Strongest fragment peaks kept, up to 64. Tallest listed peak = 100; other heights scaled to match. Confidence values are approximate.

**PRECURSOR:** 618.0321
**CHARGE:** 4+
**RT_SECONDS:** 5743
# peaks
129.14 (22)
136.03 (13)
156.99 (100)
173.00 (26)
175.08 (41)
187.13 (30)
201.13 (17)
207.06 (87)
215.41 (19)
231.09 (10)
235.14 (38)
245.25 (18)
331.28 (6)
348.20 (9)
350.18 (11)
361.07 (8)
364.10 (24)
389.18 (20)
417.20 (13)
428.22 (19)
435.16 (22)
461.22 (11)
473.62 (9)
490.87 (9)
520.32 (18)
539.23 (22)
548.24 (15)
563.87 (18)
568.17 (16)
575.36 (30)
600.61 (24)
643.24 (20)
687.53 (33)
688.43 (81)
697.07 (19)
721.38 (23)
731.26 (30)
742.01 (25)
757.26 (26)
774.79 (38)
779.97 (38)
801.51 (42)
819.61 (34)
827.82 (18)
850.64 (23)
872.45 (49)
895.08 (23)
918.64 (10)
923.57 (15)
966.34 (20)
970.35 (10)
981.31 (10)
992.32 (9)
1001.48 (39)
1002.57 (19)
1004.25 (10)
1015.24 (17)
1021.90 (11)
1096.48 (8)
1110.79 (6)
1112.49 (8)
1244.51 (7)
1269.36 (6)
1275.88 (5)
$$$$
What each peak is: 156.99 is y1-H2O+ | 175.08 is y1+ | 348.20 is a3+ | 361.07 is y2+ | 575.36 is y13+++ | 687.53 is y10++ | 731.26 is y5+ | 742.01 is y17+++ | 981.31 is b8+ | 1096.48 is b9+ | 1112.49 is y17++
Assignment: MDERTNFSDFMNHLQELWR, probability 0.99
Mods: none
Calculated monoisotopic mass: 2468.1001 Da
Precursor error: -0.3 ppm
Explained intensity: 21%
Bond coverage: 7 of 18
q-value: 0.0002
Observed mass: 2468.099 Da

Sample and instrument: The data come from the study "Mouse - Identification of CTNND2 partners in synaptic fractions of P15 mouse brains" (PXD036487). The sample is from Mus musculus. Experimental condition: strain: Swiss; material: brain synaptic membrane fraction; time: postnatal day 15. The protease used was trypsin. Spectra from Orbitrap Fusion, fragmentation method HCD. Expect fragment mass errors of up to 0.5 m/z.